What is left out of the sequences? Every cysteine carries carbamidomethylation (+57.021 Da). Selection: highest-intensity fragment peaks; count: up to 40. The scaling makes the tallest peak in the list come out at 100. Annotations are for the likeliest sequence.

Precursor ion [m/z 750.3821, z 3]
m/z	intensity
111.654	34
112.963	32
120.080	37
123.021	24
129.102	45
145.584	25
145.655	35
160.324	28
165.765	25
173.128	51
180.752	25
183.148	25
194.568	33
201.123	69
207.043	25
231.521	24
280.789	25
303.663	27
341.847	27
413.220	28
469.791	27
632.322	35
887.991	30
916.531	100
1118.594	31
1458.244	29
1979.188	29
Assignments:
916.53 y8
1118.59 y10
201.12 b2
632.32 b6
129.10 y1-18
173.13 a2
413.22 internal-PLMA
Best hit: TVKDSTPSSLDSDPLMAMLLK (0.60); alternatively something unlisted (0.40)
Precursor neutral mass: 2248.124 Da

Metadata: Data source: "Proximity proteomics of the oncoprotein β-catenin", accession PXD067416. The sample analysed here came from Homo sapiens. The sample: strain: HEK293T; material: cells, streptavidin pull-down of biotinylated proteins; treatment: biotin; dose: 500 µM biotin; time: 0.5 h biotin labelling; medium: DMEM with 10% fetal bovine serum. Digestion was done with trypsin. MS instrument: LTQ Orbitrap Velos | fragmentation: HCD.